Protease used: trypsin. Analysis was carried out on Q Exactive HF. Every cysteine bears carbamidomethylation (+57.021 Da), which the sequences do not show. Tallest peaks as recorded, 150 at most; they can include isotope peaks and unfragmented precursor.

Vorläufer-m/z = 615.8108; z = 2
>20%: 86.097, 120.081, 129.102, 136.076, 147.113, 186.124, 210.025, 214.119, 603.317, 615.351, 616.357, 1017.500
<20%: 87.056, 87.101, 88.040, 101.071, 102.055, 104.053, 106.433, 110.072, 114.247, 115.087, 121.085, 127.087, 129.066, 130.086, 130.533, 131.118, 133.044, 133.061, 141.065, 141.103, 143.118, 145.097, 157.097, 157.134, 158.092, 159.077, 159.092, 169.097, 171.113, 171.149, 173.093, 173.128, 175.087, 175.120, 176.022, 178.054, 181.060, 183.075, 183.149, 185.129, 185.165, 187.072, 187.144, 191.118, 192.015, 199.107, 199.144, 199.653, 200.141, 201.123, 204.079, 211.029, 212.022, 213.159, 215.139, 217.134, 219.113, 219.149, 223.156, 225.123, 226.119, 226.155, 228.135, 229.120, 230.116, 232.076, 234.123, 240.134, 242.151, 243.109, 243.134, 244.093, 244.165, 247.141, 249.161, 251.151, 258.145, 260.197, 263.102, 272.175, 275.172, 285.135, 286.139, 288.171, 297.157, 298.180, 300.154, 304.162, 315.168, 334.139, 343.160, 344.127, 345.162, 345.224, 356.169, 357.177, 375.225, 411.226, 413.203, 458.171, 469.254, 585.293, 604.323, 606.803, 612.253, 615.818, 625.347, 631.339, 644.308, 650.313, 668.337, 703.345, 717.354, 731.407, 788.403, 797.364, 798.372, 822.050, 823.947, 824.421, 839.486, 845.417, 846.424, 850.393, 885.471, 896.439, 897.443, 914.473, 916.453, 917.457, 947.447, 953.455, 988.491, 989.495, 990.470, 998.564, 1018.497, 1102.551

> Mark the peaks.
147.113 (y1) | 260.197 (y2) | 375.225 (y3) | 603.317 (y5) | 717.354 (y6) | 788.403 (y7) | 845.417 (y8) | 916.453 (y9) | 1017.500 (y10) | 214.119 (b2) | 315.168 (b3) | 129.102 (y1-H2O) | 130.086 (y1-NH3) | 297.157 (b3-H2O) | 87.056 (a1) | 186.124 (a2) | 606.803 (precursor-H2O^2) | 243.109 (int. GAN) | 344.127 (int. PMD) | 458.171 (int. NPMD) | 86.097 (Imm-L/I) | 88.040 (Imm-D) | 104.053 (Imm-M) | 87.101 (Imm-L/I isotope) | 604.323 (y5 isotope) | 846.424 (y8 isotope) | 917.457 (y9 isotope) | 1018.497 (y10 isotope)

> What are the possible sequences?
NVTAGANPMDLK
Posterior probability: 99%

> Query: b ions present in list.
b2 and b3.

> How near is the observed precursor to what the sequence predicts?
m/z calculated: 615.8110. Resulting error: -0.3 ppm.

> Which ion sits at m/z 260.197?
m/z 260.197: y2, the last 2 residues (LK), charge 1+.

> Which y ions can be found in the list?
y1, y2, y3, y5, y6, y7, y8, y9 and y10.